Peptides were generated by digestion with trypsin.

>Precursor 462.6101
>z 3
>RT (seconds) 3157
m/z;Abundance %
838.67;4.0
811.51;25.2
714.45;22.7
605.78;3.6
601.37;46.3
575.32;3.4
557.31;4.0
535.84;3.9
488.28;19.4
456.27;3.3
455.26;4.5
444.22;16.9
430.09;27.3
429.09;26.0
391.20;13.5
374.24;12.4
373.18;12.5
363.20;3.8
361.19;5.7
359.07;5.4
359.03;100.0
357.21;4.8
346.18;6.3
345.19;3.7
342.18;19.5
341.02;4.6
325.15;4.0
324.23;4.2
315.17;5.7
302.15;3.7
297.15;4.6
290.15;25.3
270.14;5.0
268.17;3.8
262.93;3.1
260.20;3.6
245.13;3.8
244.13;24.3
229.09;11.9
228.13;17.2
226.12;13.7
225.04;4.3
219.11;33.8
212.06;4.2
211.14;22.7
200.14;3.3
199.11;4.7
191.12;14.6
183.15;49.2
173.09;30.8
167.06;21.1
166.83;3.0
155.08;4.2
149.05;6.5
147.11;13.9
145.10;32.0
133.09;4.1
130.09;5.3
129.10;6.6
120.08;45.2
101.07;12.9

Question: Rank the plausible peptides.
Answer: TAAFALPIINNLK (0.99)

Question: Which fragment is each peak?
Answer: imm F 120.08, y1-H2O 129.10, y1-NH3 130.09, a2 145.10, y1 147.11, b2-H2O 155.08, b2 173.09, int LP-CO 183.15, int AF-CO 191.12, int IN-CO 200.14, int LP 211.14, int AF 219.11, b3-H2O 226.12, int IN 228.13, int NN 229.09, b3 244.13, y2 260.20, int AAF 290.15, int LPI 324.23, int INN 342.18, y3-NH3 357.21, int AAFA 361.19, a4 363.20, b4-H2O 373.18, y3 374.24, b4 391.20, b5-H2O 444.22, int IINN 455.26, y4 488.28, b6-H2O 557.31, b6 575.32, y5 601.37, y6 714.45, y7 811.51